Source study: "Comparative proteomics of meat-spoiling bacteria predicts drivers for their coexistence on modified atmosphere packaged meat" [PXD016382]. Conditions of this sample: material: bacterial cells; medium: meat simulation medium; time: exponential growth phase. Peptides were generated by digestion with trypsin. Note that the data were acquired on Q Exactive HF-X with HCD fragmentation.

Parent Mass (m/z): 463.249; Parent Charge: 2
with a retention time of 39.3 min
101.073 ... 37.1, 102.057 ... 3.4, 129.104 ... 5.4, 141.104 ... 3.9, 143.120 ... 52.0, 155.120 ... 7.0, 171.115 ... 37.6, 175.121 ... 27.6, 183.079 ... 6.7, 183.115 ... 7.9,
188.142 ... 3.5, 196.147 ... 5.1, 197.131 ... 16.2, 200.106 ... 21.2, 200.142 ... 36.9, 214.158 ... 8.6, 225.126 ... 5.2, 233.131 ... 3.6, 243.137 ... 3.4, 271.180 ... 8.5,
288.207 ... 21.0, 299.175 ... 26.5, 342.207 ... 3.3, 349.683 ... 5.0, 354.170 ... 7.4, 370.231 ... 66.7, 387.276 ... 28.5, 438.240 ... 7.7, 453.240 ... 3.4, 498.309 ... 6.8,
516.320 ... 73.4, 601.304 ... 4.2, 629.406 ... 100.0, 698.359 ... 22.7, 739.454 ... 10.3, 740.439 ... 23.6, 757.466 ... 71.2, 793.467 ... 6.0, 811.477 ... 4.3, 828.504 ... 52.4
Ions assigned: 438.24 is y4, 601.30 is y5, 698.36 is y6, 349.68 is y6++, 129.10 is y1-H2O, 200.14 is a2
First choice: NIPYSGFK
Match confidence: 90%
Modified residues: none
Chemical formula: C44H64N10O12
Calculated mass: 924.4705 Da
Explained intensity: 10%
Bonds covered: 3 of 7
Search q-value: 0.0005